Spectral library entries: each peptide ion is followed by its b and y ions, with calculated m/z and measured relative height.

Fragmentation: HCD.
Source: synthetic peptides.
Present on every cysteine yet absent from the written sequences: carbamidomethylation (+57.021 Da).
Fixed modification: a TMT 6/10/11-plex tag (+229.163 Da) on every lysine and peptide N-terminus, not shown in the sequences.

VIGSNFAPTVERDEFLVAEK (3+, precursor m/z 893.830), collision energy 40
329.239|100 [b1]
376.276|50 [y1]
442.323|31 [b2]
499.344|16 [b3]
505.318|24 [y2]
576.355|44 [y3]
586.376|13 [b4]
668.377|8 [y9(2+)]
675.424|21 [y4]
700.419|43 [b5]
732.898|1 [y10(2+)]
750.922|2 [b12(2+)]
788.508|10 [y5]
808.436|6 [b13(2+)]
847.488|26 [b6]
872.957|6 [b14(2+)]
881.483|6 [y13(2+)]
917.001|4 [y14(2+)]
918.525|33 [b7]
935.576|8 [y6]
946.491|4 [b15(2+)]
990.536|2 [y15(2+)]
1003.033|4 [b16(2+)]
1047.557|2 [y16(2+)]
1052.568|2 [b17(2+)]
1064.619|5 [y7]
1088.086|1 [b18(2+)]
1091.073|2 [y17(2+)]
1116.625|3 [b9]
1119.584|6 [y18(2+)]
1152.607|1 [b19(2+)]
1176.126|7 [y19(2+)]
1179.646|5 [y8]
1215.693|2 [b10]
1344.736|2 [b11]
1761.958|3 [y13]

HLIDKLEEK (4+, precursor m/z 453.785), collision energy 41
184.118|8 [b1(2+)]
240.660|4 [b2(2+)]
354.716|14 [b4(2+)]
355.899|4 [b5(3+)]
367.229|100 [b1]
376.276|25 [y1]
480.313|45 [b2]
505.318|25 [y2]
533.345|12 [b5(2+)]
552.855|12 [y5(2+)]
589.887|1 [b6(2+)]
593.397|3 [b3]
610.369|11 [y6(2+)]
634.361|17 [y3]
666.911|3 [y7(2+)]
708.424|10 [b4]
747.445|6 [y4]

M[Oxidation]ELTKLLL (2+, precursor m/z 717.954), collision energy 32
377.206|14 [b1]
539.323|29 [b5(2+)]
595.865|57 [b6(2+)]
652.407|100 [b7(2+)]
715.528|14 [y4]
816.576|14 [y5]
929.660|14 [y6]
1058.702|14 [y7]

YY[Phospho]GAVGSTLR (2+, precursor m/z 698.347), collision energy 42
175.119|100 [y1]
288.203|18 [y2]
389.251|10 [y3]
393.234|31 [b1]
476.283|8 [y4]
533.304|18 [y5]
632.373|7 [y6]
636.263|9 [b2]
693.285|19 [b3]
703.410|4 [y7]
760.431|11 [y8]
764.322|42 [b4]
863.390|14 [b5]
920.412|11 [b6]
1003.461|5 [y9]
1007.444|2 [b7]

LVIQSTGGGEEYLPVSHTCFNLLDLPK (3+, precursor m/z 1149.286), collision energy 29
343.254|34 [b1]
376.276|49 [y1]
442.323|35 [b2]
473.328|100 [y2]
555.407|27 [b3]
586.413|73 [y3]
683.465|25 [b4]
701.440|34 [y4]
770.497|14 [b5]
793.932|17 [y11(2+)]
814.524|30 [y5]
837.448|27 [y12(2+)]
871.545|15 [b6]
927.608|9 [y6]
935.508|81 [y14(2+)]
985.588|10 [b8]
992.050|10 [y15(2+)]
999.031|10 [b17(2+)]
1041.651|13 [y7]
1049.555|25 [b18(2+)]
1129.570|13 [b19(2+)]
1171.652|21 [b10]
1188.719|10 [y8]
1203.104|8 [b20(2+)]
1260.125|19 [b21(2+)]
1300.695|32 [b11]
1316.668|17 [b22(2+)]
1348.750|29 [y9]
1373.210|12 [b23(2+)]
1382.197|11 [y23(2+)]
1446.226|8 [y24(2+)]
1449.797|28 [y10]
1463.758|34 [b12]
1487.265|17 [b25(2+)]
1502.768|13 [y25(2+)]
1576.842|65 [b13]
1586.856|10 [y11]
1673.895|17 [b14]
1772.963|19 [b15]
1870.009|16 [y14]